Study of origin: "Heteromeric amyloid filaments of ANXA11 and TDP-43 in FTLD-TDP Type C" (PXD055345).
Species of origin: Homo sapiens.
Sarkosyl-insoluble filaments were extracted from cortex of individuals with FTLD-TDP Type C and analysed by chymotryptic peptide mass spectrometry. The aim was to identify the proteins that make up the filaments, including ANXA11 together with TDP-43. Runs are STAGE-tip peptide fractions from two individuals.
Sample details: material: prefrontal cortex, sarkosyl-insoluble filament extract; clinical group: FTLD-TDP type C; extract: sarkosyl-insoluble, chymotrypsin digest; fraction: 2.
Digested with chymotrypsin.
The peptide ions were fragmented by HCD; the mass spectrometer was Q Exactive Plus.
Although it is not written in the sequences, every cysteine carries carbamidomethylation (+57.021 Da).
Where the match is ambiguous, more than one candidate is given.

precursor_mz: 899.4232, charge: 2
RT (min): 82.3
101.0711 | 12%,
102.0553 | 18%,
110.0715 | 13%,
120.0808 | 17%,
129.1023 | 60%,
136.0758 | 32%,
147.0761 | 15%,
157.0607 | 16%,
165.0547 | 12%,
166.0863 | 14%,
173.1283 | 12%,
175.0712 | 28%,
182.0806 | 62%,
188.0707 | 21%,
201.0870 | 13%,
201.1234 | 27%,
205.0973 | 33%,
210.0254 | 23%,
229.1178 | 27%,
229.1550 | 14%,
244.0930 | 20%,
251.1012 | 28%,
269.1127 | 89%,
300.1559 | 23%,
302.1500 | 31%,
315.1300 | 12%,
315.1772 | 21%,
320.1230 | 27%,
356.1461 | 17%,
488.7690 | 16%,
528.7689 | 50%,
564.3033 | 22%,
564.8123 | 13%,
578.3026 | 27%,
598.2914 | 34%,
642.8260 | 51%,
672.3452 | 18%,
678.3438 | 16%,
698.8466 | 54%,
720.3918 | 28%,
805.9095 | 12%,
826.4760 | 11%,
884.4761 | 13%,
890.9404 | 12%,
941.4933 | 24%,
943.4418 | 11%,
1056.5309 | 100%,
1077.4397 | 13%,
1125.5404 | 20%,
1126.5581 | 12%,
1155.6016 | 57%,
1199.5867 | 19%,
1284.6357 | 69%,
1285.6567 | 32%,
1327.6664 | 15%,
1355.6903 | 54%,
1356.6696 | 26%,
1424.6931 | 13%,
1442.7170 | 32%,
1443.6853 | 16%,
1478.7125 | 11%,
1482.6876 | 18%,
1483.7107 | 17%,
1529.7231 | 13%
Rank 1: LDAIRSGLDDVEASSSY
Probability: 0.90
Competing matches: n/a
Molecular formula: C75H120N20O31
Theoretical neutral mass: 1796.8428 Da
Intensity explained: 54%
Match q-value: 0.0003
Protein: E3 ubiquitin-protein ligase makorin-2 (MKRN2, Q9H000)
Location: 148-164
Residues whose order the peaks leave open: L1-D2, I4-L8
Assignments: 102.06 = Imm-E, 136.08 = Imm-Y, 147.08 = internal SS-CO, 157.06 = internal SS-H2O, 175.07 = internal SS, 182.08 = y1, 201.09 = internal EA, 201.12 = a2, 229.12 = b2, 251.10 = y2-H2O, 269.11 = y2, 300.16 = b3, 356.15 = y3, 528.77 = b10^2, 578.30 = b11^2, 642.83 = b12^2, 678.34 = b13^2, 826.48 = b8, 941.49 = b9, 1056.53 = b10, 1155.60 = b11, 1284.64 = b12, 1355.69 = b13, 1424.69 = b14-H2O, 1442.72 = b14, 1529.72 = b15